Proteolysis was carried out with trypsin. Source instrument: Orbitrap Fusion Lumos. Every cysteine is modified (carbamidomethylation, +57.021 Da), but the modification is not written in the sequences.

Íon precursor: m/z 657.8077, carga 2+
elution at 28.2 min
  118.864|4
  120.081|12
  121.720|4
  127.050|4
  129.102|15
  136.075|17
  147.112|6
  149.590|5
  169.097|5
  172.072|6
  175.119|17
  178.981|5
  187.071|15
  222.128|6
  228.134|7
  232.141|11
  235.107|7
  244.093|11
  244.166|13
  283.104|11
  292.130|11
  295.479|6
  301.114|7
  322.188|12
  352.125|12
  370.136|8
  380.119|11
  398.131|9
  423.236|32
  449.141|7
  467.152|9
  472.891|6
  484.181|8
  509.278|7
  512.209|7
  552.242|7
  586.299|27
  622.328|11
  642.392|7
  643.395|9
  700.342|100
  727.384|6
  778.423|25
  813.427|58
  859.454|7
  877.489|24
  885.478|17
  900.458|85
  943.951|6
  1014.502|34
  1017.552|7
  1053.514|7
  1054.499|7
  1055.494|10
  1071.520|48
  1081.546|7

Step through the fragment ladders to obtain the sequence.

The precursor has m/z 657.8077 and charge 2+, which gives a neutral mass of 1313.601 Da.

Starting from water plus a proton (19.018), the y series reads from the C-terminus:
y1 175.119: +156.101 = R
y2 322.188: +147.069 = F
y3 423.236: +101.048 = T
y4 586.299: +163.063 = Y
y5 700.342: +114.043 = N
y6 813.427: +113.085 = L/I
y7 900.458: +87.031 = S
y8 1014.502: +114.044 = N
y9 1071.520: +57.018 = G
The last y ion falls 243.09 short of MH+, which corresponds to maybe D + Q, or E + N, or G + W; order not shown

b series, reading in from the N-terminus, initial value a proton (1.007):
b ion 244.093: +243.086 = maybe D + Q, or E + N, or G + W; order not shown
b ion 301.114: +57.021 = G

Sequence with mass gaps: [243.086 Da]GNSLNYTFR. Any L could be I.

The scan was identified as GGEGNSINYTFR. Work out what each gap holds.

243.086 = GGE (calculated 243.086)
Whole peptide: calculated 1313.600 Da, measured 1313.601.

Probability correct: 0.99
Ions assigned: 700.342 = y5+ | 900.458 = y7+ | 813.427 = y6+ | 1071.520 = y9+ | 1014.502 = y8+ | 423.236 = y3+ | 586.299 = y4+ | 175.119 = y1+ | 136.075 = imm Y | 187.071 = int. GE | 322.188 = y2+ | 120.081 = imm F | 283.104 = b4-H2O+ | 244.093 = b3+ | 398.131 = b5-NH3+ | 484.181 = b6-H2O+ | 1054.499 = y9-NH3+ | 228.134 = int. IN | 301.114 = b4+ | 1053.514 = y9-H2O+ | 172.072 = int. GN
Likely interfering peptide: YAGM(ox)VGVYNGIR (2+), giving 235.107 = b2+ | 292.130 = b3+ | 622.328 = y5+ | 778.423 = y7+ | 877.489 = y8+ | 1081.546 = y10+